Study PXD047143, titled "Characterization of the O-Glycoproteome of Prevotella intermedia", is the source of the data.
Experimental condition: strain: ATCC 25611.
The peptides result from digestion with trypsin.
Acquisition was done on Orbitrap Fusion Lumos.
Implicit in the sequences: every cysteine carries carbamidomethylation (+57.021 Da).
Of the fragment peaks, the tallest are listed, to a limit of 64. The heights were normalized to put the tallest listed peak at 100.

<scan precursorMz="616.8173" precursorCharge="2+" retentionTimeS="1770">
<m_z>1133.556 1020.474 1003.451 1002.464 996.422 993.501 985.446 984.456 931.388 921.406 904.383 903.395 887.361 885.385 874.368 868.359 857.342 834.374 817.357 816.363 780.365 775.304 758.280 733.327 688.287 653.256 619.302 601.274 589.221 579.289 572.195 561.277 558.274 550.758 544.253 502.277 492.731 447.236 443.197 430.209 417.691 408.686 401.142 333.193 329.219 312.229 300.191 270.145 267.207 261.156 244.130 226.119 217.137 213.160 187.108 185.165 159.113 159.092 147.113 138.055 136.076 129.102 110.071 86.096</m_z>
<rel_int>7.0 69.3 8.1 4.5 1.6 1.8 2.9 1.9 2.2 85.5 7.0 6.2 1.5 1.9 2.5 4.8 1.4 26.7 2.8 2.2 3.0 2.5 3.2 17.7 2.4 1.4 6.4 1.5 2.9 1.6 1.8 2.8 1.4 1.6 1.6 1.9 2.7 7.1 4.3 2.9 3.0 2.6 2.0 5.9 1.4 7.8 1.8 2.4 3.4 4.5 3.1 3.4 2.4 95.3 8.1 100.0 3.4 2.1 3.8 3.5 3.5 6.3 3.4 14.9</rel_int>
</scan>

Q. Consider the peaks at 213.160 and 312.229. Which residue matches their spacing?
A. The difference is 99.069, which corresponds to valine (V), residue mass 99.068.

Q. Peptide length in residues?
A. Residues: 11.

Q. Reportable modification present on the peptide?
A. No, none to report.

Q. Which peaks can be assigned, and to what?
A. y(1) 147.113, y(2) 333.193, y(3) 447.236, y(4) 561.277, y(6) 733.327, y(7) 834.374, y(7)^2+ 417.691, y(8) 921.406, y(9) 1020.474, y(10) 1133.556, b(2) 213.160, b(3) 312.229, y(1)-H2O 129.102, y(3)-NH3 430.209, y(4)-NH3 544.253, y(5)-NH3 601.274, y(7)-H2O 816.363, y(7)-H2O^2+ 408.686, y(8)-H2O 903.395, y(8)-NH3 904.383, y(9)-H2O 1002.464, y(9)-NH3 1003.451, y(10)-H2O^2+ 558.274, a(2) 185.165, int(VS-CO) 159.113, int(VS) 187.108, int(LVS) 300.191, int(DGNN) 401.142, imm. L/I 86.096, imm. W 159.092

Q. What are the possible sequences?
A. VLVSTDGNNWK
Conf.: 0.99
Could also be: nothing close

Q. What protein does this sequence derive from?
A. DNA-binding protein (CUC04_01980, A0A2G9IEU9), residues 261 to 271 (not unique: other genes encoding it, 13).

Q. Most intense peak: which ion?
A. At m/z 185.165: a(2), corresponding to the first 2 residues (VL), charge 1+, minus CO.